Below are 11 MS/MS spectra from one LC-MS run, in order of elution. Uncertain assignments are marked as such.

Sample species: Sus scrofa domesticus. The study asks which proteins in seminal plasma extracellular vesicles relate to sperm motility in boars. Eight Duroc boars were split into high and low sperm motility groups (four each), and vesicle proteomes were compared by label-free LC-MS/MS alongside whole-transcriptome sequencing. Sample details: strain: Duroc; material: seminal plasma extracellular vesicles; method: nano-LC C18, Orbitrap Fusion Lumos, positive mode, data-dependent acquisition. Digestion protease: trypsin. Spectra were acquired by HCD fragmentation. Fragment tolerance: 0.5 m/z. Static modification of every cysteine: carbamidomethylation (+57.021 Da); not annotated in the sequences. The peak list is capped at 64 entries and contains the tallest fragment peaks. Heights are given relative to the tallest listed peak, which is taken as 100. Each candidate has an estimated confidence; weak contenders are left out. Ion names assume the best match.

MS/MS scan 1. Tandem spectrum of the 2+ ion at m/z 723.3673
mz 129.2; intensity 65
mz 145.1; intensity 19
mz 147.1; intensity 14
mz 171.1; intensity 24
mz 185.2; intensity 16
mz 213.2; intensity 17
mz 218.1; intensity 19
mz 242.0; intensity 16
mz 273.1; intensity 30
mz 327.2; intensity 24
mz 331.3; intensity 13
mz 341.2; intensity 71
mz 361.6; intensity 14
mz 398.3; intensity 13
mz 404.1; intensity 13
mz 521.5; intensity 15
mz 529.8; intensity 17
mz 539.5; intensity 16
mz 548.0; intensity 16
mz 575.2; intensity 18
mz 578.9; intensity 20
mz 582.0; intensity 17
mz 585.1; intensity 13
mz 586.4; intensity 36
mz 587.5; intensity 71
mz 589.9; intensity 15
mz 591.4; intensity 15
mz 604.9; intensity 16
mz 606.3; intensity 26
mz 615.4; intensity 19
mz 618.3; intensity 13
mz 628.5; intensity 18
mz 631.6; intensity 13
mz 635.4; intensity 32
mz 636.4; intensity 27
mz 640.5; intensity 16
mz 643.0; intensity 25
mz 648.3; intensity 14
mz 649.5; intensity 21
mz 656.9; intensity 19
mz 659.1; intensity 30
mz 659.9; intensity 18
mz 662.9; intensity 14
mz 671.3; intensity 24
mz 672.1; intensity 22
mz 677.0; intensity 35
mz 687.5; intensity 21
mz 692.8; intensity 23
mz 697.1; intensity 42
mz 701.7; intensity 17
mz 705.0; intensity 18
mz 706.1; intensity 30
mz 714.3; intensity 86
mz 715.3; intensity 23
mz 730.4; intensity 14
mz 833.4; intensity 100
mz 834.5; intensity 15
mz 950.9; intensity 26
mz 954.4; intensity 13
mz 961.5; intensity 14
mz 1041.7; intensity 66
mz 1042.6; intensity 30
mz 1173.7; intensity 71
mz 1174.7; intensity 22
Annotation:
- y1 +K, 147.1
- y2 +A, 218.1
- y6, 635.4
- y8 +PT, 833.4
- y9 +K, 961.5
- y11 +PD, 1173.7
- y11++, 587.5
- b2 +SG, 145.1
- b3 +Q, 273.1
- y1-H2O, 129.2
- y6-NH3, 618.3
- p-H2O++, 714.3
- y8 M+1, 834.5
- y11 M+1, 1174.7
Possible identities: {"SGQPDKPTTTSQAK": "very strong, 99%"}
Modifications: none
Bonds covered: 7 of 13
Source protein: TBC1 domain family member 10A (TBC1D10A, A0A8D1QZX2)
Protein positions: 482-495
Termini: one end was not made by the enzyme
Residues the ladder does not order: S1-G2, P4-D5, P7-T8, T9-Q12

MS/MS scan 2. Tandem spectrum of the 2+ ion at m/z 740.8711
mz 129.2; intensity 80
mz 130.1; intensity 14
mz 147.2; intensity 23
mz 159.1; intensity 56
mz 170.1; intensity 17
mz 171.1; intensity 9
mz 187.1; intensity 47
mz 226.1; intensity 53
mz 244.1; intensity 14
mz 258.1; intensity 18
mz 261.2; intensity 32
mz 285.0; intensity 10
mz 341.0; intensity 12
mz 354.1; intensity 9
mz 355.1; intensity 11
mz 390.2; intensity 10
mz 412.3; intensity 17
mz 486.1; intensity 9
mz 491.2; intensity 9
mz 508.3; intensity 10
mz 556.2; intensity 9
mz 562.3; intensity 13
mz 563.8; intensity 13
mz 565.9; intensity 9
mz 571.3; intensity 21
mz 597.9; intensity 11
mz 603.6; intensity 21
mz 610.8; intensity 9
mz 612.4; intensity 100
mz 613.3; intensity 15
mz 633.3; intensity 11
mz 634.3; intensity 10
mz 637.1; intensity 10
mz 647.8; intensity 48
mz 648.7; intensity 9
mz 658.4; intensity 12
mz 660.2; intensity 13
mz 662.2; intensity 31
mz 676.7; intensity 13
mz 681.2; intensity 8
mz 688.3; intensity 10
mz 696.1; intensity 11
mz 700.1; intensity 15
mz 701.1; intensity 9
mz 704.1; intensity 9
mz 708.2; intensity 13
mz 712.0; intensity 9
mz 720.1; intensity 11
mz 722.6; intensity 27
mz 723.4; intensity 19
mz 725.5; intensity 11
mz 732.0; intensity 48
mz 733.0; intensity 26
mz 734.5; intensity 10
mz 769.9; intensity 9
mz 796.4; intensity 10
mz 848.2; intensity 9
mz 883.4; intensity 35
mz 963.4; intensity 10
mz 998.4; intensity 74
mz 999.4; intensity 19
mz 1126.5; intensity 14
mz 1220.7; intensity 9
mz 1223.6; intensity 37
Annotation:
- y1 +K, 147.2
- y2 +N, 261.2
- y3 +E, 390.2
- y4 +T, 491.2
- y5 +A, 562.3
- y6 +A, 633.3
- y7 +Y, 796.4
- y8 +S, 883.4
- y9 +N(deam), 998.4
- y10 +K, 1126.5
- y10++, 563.8
- y11 +P, 1223.6
- y11++, 612.4
- y12++ +A, 647.8
- b2 +SV, 187.1
- b3 +A, 258.1
- b4 +P, 355.1
- b12, 1220.7
- y1-H2O, 129.2
- y2-NH3, 244.1
- a2, 159.1
- p-H2O++, 732.0
- y9 M+1, 999.4
Possible identities: {"SVAPKN(deam)SYAATENK": "very strong, 99%"}
Modifications: deamidation on N6
Bonds covered: 12 of 13
Residues the ladder does not order: S1-V2

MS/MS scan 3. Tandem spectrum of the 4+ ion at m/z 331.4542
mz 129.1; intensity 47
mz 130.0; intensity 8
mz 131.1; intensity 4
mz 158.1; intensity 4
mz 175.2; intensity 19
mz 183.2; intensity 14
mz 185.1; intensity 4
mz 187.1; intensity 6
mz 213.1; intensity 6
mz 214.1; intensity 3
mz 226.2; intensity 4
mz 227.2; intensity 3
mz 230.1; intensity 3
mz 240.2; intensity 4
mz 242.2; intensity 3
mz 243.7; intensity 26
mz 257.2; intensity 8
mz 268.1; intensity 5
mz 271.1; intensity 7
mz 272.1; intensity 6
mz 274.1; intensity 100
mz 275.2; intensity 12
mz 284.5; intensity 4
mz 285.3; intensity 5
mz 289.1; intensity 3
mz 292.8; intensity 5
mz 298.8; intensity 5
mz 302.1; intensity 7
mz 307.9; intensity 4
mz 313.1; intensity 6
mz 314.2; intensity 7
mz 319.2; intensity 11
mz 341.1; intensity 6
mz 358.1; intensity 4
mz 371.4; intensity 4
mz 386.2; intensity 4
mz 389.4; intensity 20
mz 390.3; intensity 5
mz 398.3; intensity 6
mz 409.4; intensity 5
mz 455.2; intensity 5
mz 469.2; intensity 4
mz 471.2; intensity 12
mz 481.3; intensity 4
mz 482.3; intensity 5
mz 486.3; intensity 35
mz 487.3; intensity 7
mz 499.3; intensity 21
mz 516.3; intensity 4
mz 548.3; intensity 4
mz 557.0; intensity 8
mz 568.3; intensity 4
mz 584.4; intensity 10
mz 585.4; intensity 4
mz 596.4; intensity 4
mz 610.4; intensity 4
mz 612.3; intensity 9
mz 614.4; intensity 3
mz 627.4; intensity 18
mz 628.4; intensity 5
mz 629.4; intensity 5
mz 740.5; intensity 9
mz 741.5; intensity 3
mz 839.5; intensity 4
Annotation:
- y1 +R, 175.2
- y2 +V, 274.1
- y3 +D, 389.4
- y4 +P, 486.3
- y4++, 243.7
- y5 +K, 614.4
- y5++, 307.9
- y9++, 557.0
- a2, 183.2
- y3 M+1, 390.3
- y4 M+1, 487.3
Possible identities: {"PIQRTIKPDVR": "very strong, 99%"}
Modifications: none
Bonds covered: 6 of 10
Termini: one end was not made by the enzyme
Residues the ladder does not order: P1-I2, Q3-I6

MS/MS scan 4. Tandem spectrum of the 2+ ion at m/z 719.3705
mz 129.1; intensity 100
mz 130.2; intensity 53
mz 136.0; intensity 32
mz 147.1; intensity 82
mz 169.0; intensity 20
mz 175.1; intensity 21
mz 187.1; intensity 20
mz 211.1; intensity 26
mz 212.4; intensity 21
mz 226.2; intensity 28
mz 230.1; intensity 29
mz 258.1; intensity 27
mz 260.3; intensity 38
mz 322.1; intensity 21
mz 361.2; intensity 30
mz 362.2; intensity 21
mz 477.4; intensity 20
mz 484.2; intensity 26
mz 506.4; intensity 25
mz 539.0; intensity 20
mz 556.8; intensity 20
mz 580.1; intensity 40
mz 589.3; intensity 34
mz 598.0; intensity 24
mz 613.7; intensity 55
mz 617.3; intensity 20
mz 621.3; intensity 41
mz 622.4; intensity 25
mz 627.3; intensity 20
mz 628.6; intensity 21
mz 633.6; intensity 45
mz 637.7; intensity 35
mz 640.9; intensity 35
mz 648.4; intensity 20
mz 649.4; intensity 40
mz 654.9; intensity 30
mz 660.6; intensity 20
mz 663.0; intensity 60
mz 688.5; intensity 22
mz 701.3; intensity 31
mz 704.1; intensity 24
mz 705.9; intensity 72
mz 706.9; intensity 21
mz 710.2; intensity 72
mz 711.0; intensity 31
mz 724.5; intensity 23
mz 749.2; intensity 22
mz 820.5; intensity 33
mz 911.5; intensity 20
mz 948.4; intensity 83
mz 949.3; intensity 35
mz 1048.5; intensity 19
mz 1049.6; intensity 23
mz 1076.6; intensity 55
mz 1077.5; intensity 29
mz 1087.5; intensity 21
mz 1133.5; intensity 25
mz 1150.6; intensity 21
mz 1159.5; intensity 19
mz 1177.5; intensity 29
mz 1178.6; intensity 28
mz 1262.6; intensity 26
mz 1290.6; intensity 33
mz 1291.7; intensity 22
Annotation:
- y1 +K, 147.1
- y2 +L, 260.3
- y3 +T, 361.2
- y5 +QQ, 617.3
- y6 +A, 688.5
- y9 +RDQ, 1087.5
- y10++ +W, 637.7
- b3 +YWR, 506.4
- b4 +D, 621.3
- b5 +Q, 749.2
- b6 +A, 820.5
- b7 +Q, 948.4
- b8 +Q, 1076.6
- b8++, 539.0
- b9 +T, 1177.5
- b9++, 589.3
- b10 +L, 1290.6
- y1-H2O, 129.1
- b9-H2O, 1159.5
- a2, 322.1
- a8, 1048.5
- a10, 1262.6
- p-H2O++, 710.2
- b7 M+1, 949.3
- b8 M+1, 1077.5
- b10 M+1, 1291.7
Possible identities: {"YWRDQAQQTLK via the M+1 peak": "very strong, 99%"}
Modifications: none
Bonds covered: 10 of 10
Residues the ladder does not order: none

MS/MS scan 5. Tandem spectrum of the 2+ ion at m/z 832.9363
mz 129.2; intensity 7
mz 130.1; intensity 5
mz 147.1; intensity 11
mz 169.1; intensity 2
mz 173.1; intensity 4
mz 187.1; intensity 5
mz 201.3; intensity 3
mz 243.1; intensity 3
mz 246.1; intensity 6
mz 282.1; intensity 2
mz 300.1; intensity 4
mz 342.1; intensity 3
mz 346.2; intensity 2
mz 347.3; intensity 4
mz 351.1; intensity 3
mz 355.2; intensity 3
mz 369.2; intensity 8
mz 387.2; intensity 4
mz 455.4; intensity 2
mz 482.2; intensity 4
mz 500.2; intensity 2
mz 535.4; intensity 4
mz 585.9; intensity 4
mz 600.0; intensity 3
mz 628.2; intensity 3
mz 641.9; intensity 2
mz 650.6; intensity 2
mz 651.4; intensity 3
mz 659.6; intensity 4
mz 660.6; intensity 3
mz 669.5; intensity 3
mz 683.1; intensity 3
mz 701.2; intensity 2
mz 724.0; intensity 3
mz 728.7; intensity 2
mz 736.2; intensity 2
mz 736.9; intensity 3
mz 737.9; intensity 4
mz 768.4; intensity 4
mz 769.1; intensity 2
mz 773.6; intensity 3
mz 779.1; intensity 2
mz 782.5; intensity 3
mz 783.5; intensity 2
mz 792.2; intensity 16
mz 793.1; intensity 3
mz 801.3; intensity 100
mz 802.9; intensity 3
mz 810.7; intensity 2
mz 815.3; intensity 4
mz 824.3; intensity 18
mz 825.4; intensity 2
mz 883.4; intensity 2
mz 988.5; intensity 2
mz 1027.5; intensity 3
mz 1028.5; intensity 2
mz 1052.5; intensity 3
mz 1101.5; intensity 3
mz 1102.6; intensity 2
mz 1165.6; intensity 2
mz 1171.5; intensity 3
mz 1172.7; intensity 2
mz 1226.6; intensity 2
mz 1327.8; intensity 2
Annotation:
- y1 +K, 147.1
- y2 +V, 246.1
- y3 +T, 347.3
- y8, 782.5
- y10 +NR, 1052.5
- y11 +L, 1165.6
- y15++, 768.4
- b2 +EG, 187.1
- b3 +L, 300.1
- b4 +S, 387.2
- b5 +I, 500.2
- b8 +LNR, 883.4
- b10 +GS, 1027.5
- b12 +SG, 1171.5
- y1-H2O, 129.2
- b2-H2O, 169.1
- b3-H2O, 282.1
- b4-H2O, 369.2
- b5-H2O, 482.2
- b12 M+1, 1172.7
Possible identities: {"EGLSILNRGSSGM(ox)TVK": "very strong, 99%"}
Modifications: oxidation on M13
Bonds covered: 12 of 15
Termini: one end was not made by the enzyme
Residues the ladder does not order: N7-R8, G9-S10, S11-G12

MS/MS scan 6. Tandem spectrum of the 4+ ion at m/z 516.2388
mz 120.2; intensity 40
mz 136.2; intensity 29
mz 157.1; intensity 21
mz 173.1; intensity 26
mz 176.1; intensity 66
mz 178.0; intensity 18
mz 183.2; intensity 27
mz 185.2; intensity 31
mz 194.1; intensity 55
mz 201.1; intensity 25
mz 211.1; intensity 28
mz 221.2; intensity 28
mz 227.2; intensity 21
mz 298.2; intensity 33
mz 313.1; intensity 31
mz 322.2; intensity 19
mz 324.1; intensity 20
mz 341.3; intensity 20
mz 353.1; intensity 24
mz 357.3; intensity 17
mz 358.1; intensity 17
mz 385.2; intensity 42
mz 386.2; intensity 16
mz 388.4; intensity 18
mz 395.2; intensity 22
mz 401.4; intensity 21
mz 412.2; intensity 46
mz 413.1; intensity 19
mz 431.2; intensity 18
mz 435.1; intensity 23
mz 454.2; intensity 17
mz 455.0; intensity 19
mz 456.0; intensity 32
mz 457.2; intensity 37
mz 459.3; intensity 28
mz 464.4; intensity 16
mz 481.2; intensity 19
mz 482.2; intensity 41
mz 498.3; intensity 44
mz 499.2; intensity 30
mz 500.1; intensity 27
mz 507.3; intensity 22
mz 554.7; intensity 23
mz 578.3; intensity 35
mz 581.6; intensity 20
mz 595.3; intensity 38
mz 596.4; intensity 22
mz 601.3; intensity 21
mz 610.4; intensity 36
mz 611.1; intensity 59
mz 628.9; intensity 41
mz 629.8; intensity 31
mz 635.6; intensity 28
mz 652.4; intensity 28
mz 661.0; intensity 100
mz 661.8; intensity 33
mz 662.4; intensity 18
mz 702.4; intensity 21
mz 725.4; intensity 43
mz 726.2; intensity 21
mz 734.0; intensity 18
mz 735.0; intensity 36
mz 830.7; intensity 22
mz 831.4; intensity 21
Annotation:
- y2 +RM(ox), 322.2
- y3 +H, 459.3
- y5 +HE, 725.4
- y8++ +YCN, 581.6
- y9++ +G, 610.4
- y10++ +T, 661.0
- b2 +IA, 185.2
- b4 +AE, 385.2
- b5 +P, 482.2
- b6 +L, 595.3
- a2, 157.1
- immonium F, 120.2
- immonium Y, 136.2
Possible identities: {"IAAEPLFTGYCNHEHRM(ox)": "very strong, 98%"}
Modifications: oxidation on M17
Bonds covered: 10 of 16
Source protein: Beta-hexosaminidase subunit beta (HEXB, Q29548)
Protein positions: 515-531
Termini: one end was not made by the enzyme
Residues the ladder does not order: I1-A2, A3-E4, Y10-N12, H13-E14, R16-M17

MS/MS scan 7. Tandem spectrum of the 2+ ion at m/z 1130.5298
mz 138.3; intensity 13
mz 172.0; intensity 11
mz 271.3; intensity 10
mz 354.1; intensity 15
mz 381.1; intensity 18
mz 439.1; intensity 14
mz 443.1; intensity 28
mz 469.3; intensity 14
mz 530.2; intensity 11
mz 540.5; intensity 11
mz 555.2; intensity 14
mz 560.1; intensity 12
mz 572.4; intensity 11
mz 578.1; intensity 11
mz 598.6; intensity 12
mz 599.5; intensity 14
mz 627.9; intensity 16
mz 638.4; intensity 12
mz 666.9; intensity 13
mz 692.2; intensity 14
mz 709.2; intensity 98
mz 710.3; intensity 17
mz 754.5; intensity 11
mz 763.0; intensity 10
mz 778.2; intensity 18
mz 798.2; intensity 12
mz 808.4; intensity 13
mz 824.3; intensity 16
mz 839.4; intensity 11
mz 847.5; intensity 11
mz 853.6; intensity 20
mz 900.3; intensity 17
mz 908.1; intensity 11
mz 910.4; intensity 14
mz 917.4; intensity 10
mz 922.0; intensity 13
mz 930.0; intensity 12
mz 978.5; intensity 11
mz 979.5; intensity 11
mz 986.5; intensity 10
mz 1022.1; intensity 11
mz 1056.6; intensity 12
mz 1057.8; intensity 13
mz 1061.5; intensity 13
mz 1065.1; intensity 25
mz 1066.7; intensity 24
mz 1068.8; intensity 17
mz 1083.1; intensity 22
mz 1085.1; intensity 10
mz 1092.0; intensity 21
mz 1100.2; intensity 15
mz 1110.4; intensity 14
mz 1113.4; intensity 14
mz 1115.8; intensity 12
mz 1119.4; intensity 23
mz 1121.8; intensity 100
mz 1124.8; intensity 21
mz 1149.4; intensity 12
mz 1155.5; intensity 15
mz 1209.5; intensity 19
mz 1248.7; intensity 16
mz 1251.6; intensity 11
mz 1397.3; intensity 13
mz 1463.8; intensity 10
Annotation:
- y3 +HRM, 443.1
- y4 +E, 572.4
- y5 +H, 709.2
- y6 +N(deam), 824.3
- b5, 469.3
- b8 +EPL, 808.4
- b10 +FT, 1056.6
- b11 +G, 1113.4
- y4-NH3, 555.2
- y5-NH3, 692.2
- b4-NH3, 381.1
- p-H2O++, 1121.8
- y5 M+1, 710.3
Possible identities: {"RGIAAEPLFTGYCN(deam)HEHRM": "strong, 90%"}
Modifications: deamidation on N14
Bonds covered: 8 of 18
Source protein: Beta-hexosaminidase subunit beta (HEXB, Q29548)
Protein positions: 513-531
Residues the ladder does not order: R1-A5, E6-L8, F9-T10, Y12-C13, H17-M19

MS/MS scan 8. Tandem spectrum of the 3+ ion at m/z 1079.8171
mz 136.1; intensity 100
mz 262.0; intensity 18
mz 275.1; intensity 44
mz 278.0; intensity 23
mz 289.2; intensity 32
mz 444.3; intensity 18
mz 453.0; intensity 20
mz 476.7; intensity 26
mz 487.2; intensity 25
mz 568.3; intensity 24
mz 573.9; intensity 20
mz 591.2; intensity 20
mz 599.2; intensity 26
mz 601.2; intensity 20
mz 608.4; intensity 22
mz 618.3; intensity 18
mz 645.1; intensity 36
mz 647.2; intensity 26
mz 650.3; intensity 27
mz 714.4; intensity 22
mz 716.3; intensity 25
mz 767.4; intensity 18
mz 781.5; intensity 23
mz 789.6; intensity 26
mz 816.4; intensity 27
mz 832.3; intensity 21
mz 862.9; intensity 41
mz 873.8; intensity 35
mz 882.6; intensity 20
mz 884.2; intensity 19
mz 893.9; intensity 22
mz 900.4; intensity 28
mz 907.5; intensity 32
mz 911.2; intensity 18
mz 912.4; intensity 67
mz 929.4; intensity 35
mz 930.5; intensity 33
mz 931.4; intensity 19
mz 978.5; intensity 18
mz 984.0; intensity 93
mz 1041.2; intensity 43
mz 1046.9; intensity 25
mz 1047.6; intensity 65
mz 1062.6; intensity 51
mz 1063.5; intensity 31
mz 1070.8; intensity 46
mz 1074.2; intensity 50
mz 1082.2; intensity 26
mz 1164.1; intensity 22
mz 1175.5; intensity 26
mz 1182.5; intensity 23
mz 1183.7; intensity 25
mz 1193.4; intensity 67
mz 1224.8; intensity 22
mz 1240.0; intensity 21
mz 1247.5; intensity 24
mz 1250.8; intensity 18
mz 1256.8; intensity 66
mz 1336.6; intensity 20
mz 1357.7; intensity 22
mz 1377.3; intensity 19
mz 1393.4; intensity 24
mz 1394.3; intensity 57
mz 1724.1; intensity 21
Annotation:
- y2 +KK, 275.1
- y5 +CSQ, 650.3
- y14++, 862.9
- y19++, 1164.1
- y21++ +QG, 1256.8
- y22++ +C, 1336.6
- y24++ +GG, 1393.4
- y25+++ +Y, 984.0
- b2 +(fo)-FI, 289.2
- b8, 911.2
- y20-H2O++, 1183.7
- y13-H2O++ or y20-H2O+++, 789.6
- y24+++ or b16++, 929.4
- y10-H2O or y21-H2O++, 1247.5
- p-H2O+++, 1074.2
- immonium Y, 136.1
Possible identities: {"(fo)-FIYGGCQGNNNNFQSENVCKDICSQKK": "very weak, 25%", "anything else": "moderate, 75%"}

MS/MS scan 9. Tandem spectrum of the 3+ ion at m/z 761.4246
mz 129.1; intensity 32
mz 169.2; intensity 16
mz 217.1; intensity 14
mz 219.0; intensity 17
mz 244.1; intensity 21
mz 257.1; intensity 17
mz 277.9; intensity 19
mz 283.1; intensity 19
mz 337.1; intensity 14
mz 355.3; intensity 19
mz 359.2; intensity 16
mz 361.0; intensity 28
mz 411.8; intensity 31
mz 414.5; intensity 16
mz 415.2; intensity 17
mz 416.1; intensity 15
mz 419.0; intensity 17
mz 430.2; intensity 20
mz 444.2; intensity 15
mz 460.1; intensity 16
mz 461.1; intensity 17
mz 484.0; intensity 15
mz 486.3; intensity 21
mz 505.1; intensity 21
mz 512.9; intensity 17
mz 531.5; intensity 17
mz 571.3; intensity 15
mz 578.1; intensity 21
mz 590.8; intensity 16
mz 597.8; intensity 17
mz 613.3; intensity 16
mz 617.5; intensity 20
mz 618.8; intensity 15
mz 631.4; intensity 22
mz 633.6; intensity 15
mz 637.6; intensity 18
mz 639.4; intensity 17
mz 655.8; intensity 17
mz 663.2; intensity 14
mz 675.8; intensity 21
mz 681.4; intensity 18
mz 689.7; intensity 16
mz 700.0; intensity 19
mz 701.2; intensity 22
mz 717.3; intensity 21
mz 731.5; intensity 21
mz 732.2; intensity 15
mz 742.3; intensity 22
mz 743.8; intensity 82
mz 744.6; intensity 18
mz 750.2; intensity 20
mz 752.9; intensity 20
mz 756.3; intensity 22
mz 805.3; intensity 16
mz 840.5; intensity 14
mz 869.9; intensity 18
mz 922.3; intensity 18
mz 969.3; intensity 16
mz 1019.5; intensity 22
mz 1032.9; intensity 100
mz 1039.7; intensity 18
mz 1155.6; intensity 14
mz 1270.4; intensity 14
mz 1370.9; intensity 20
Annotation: none made
Possible identities: no peptide assigned

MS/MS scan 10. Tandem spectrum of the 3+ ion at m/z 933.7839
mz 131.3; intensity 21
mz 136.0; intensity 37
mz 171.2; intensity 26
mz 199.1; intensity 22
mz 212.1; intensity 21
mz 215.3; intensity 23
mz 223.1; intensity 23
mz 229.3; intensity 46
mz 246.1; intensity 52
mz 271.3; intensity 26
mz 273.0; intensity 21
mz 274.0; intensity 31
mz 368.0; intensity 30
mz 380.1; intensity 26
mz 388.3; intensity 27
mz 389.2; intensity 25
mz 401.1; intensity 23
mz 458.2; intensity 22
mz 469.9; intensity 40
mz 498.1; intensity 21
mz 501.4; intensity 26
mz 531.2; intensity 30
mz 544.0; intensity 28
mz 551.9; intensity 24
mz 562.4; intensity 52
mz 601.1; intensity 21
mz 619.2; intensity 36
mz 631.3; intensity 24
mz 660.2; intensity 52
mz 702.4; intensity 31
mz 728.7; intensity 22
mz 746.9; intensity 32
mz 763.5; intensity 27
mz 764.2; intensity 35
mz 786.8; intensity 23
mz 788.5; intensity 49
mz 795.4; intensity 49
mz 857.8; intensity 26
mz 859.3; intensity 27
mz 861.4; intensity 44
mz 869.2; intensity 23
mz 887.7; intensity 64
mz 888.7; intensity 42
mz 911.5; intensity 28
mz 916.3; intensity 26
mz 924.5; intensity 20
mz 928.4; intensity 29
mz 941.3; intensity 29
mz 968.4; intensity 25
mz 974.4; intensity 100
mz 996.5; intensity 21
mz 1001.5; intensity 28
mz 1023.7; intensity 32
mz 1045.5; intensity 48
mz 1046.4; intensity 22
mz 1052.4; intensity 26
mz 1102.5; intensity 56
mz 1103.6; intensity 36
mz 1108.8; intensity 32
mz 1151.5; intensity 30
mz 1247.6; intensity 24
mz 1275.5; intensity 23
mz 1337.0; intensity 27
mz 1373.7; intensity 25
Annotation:
- y2 +NL, 246.1
- b4, 531.2
- b5 +E, 660.2
- b6 +Q, 788.5
- b8 +VS, 974.4
- b9 +A, 1045.5
- b10 +G, 1102.5
- b10++, 551.9
- immonium Y, 136.0
- b9 M+1, 1046.4
- b10 M+1, 1103.6
Possible identities: {"RNPYEQVSAGN(deam)GGGSLSYSNLAATSANL": "weak, 40%", "RNPYEQVSAGNGGGSLSYSNLAATSANL via the M+1 peak": "very weak, 30%", "RNPYEQVSAGNGGGSLSYSN(deam)LAATSANL": "very weak, 15%", "anything else": "very weak, 15%"}
Deamidation and a 13C precursor both add about 1 Da.

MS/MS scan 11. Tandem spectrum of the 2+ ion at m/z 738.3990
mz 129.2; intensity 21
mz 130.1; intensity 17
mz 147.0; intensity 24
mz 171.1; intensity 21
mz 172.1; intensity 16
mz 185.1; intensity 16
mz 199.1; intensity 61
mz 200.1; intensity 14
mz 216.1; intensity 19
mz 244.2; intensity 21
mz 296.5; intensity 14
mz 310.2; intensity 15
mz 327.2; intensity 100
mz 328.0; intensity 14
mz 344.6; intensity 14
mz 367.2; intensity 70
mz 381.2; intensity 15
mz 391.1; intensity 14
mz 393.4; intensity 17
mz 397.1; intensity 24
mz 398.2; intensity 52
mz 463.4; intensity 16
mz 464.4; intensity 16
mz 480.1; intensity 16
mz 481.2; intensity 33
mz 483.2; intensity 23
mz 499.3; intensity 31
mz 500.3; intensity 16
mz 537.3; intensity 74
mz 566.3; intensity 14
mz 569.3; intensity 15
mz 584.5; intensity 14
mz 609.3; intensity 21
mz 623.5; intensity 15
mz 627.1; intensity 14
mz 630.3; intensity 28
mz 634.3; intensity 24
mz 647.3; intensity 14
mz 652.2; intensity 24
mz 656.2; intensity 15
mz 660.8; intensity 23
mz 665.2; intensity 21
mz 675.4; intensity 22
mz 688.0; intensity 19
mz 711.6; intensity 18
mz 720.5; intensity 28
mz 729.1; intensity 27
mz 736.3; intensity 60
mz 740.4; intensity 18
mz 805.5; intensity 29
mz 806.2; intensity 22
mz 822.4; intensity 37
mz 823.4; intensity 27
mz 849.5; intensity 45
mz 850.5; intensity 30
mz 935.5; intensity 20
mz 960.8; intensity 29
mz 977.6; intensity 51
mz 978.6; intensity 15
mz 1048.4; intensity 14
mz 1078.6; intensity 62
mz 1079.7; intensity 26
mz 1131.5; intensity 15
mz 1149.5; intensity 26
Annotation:
- y1 +K, 147.0
- y3 +GY, 367.2
- y4 +L, 480.1
- y5 +G, 537.3
- y7 +AQ, 736.3
- y8 +L, 849.5
- y9 +Q, 977.6
- y10 +T, 1078.6
- y11 +A, 1149.5
- b2 +(fo)-GL, 199.1
- b3 +Q, 327.2
- b4 +A, 398.2
- b5 +T, 499.3
- b7 +QL, 740.4
- y1-H2O, 129.2
- y6-H2O, 647.3
- b4-NH3, 381.2
- b5-H2O, 481.2
- b6-H2O, 609.3
- a2, 171.1
- y2 or b3-NH3, 310.2
- y8 M+1, 850.5
- y9 M+1, 978.6
- y10 M+1, 1079.7
Possible identities: {"(fo)-GLQATQLAQGLGYK": "strong, 90%"}
Modifications: formylation on the N-terminus
Bonds covered: 10 of 13
Residues the ladder does not order: G1-L2, A8-Q9, G12-Y13